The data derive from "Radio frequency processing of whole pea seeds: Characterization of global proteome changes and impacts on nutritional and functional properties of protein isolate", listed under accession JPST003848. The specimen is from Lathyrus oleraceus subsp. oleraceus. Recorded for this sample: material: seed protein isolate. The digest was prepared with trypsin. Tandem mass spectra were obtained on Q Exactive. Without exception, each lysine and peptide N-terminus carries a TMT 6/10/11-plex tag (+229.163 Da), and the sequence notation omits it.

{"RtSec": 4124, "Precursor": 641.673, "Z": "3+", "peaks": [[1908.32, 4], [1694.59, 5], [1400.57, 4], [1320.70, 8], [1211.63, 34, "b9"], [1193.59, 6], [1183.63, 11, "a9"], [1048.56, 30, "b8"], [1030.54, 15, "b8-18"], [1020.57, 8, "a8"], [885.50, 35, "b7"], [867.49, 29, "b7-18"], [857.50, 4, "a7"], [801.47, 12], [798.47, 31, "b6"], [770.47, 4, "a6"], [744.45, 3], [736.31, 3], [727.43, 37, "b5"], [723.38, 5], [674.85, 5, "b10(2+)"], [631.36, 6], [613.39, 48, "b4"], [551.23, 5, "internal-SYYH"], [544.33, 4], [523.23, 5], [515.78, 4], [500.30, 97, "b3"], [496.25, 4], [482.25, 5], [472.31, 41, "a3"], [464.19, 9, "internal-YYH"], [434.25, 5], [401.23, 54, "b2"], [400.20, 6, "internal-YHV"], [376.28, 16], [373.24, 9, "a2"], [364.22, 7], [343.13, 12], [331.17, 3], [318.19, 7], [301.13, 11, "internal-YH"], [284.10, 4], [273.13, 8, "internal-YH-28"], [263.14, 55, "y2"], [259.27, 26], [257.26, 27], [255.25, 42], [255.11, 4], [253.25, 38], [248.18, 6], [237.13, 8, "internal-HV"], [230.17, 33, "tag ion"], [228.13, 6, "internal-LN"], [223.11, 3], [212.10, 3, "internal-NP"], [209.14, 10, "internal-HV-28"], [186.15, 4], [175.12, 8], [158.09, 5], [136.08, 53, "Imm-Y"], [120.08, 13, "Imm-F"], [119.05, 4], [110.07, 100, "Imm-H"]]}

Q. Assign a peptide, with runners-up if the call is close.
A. GNVLNASYYHVVNPF
Probability: 99%

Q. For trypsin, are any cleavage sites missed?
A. None.

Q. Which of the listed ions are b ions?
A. b2, b3, b4, b5, b6, b7, b8, b9 and b10.

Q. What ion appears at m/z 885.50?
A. You are looking at b7 at m/z 885.50, which corresponds to the first 7 residues (GNVLNAS), charge 1+.